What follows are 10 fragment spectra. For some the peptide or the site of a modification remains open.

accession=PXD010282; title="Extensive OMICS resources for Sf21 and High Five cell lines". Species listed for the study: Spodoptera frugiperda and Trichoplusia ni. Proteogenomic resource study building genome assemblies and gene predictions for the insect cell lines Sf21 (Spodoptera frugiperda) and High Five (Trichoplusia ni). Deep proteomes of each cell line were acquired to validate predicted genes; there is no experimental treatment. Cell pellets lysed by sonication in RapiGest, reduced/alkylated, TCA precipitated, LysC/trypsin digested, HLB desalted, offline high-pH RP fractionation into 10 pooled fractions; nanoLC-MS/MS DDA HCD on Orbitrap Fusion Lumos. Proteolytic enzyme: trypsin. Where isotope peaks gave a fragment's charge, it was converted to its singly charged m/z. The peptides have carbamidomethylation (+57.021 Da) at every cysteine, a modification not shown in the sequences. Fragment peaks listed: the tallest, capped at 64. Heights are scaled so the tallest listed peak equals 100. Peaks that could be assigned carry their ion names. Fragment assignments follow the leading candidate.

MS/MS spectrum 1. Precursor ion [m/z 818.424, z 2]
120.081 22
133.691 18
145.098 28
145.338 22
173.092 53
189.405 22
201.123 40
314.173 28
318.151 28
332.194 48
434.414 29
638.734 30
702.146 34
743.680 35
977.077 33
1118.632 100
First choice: none found

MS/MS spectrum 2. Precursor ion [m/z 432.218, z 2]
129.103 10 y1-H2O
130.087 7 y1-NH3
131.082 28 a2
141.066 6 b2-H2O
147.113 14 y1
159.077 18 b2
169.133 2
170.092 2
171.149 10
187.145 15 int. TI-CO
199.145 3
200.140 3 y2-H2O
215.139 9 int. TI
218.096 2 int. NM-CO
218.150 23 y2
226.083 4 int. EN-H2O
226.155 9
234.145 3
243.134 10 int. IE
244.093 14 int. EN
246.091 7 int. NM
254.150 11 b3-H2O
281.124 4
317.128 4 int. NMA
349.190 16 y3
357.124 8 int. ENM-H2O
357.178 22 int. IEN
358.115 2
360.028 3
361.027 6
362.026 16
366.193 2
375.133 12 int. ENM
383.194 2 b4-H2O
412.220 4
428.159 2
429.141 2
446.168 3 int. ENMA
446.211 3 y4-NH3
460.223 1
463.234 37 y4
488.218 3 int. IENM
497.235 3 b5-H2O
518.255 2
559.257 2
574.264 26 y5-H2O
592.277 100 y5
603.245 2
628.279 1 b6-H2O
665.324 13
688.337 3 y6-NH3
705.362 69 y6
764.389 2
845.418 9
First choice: GTIENMAK
Reliability: 98%
Modifications: none
Explained intensity: 83%
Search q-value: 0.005

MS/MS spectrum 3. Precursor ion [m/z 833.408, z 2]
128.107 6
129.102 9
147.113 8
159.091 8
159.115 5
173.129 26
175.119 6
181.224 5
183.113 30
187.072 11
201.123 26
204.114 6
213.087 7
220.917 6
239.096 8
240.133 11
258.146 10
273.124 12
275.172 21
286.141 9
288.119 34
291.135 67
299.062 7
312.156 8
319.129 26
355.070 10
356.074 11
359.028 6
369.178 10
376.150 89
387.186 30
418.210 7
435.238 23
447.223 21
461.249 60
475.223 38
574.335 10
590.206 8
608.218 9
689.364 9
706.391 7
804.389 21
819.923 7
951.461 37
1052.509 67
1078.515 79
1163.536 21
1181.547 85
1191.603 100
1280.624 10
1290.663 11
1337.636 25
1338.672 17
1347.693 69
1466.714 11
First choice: no peptide assigned

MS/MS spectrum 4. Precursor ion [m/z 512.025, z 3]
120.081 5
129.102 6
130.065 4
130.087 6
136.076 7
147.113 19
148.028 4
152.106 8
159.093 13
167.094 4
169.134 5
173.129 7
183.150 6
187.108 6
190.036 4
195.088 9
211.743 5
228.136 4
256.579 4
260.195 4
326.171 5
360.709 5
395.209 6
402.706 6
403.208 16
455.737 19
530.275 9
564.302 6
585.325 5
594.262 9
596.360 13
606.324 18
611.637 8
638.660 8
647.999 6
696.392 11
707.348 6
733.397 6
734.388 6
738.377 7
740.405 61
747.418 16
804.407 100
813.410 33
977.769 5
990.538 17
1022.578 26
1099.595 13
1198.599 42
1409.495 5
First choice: not identified

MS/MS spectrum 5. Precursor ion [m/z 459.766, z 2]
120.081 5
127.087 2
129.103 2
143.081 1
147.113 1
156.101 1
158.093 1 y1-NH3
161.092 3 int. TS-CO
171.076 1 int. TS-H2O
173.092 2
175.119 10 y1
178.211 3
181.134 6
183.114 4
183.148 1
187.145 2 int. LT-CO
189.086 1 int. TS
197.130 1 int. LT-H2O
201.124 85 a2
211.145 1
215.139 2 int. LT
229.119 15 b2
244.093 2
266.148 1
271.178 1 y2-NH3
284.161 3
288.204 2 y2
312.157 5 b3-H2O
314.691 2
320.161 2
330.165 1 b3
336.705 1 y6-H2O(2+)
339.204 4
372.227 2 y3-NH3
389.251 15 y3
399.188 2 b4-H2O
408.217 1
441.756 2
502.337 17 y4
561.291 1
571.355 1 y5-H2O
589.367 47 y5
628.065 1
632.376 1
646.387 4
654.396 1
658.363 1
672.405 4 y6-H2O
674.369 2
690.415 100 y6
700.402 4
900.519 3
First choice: DLTSLTLR
Reliability: 95%
Modifications: none
Explained intensity: 83%
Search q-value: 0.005

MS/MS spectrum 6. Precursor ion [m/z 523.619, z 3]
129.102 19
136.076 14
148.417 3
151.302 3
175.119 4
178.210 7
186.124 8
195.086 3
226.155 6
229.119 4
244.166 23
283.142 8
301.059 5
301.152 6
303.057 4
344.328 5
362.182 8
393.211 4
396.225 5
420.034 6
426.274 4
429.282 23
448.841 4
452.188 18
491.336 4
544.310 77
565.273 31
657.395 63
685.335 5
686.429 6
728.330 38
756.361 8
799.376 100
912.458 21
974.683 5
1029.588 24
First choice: no reliable match

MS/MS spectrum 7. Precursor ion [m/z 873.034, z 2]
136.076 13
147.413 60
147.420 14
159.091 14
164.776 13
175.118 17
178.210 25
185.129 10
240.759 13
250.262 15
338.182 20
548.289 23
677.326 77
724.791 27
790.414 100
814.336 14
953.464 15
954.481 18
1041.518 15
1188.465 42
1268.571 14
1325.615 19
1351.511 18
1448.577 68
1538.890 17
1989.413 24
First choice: unassigned

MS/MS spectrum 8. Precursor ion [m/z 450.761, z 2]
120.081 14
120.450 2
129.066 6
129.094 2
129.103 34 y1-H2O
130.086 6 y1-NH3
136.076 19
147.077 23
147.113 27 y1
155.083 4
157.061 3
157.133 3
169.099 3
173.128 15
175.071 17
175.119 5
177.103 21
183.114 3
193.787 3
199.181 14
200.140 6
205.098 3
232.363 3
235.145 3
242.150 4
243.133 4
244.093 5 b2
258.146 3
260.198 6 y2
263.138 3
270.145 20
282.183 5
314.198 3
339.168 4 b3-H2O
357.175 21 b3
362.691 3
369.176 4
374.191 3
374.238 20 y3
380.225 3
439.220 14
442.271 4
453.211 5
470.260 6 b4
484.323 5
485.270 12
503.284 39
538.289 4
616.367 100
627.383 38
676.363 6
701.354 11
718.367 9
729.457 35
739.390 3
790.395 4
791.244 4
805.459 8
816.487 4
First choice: QDLIGNIK
Reliability: 75%
Runners-up: something unlisted - 25%

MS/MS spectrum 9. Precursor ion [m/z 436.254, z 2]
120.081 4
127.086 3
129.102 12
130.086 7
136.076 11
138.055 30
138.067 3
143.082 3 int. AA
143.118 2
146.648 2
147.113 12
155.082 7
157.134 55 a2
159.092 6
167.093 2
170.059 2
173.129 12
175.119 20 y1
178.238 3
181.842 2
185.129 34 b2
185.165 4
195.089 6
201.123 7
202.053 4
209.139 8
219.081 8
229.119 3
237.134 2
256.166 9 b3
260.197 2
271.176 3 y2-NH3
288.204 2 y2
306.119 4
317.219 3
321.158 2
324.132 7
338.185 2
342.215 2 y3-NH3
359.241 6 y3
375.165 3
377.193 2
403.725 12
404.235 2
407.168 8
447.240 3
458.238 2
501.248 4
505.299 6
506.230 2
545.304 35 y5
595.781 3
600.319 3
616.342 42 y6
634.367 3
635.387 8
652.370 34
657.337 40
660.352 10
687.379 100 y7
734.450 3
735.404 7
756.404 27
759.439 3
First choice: ALAAGEALR
Reliability: 85%
Runners-up: something unlisted - 15%
Modifications: none
Explained intensity: 46%
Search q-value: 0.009

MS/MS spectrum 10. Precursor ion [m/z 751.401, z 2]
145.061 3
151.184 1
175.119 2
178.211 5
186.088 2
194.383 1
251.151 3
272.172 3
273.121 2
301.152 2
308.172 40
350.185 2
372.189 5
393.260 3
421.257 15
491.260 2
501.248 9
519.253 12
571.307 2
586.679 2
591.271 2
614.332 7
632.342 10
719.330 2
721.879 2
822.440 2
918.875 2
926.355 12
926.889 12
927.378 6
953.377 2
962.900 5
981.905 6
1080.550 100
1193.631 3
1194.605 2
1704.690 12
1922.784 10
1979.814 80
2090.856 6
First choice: unassigned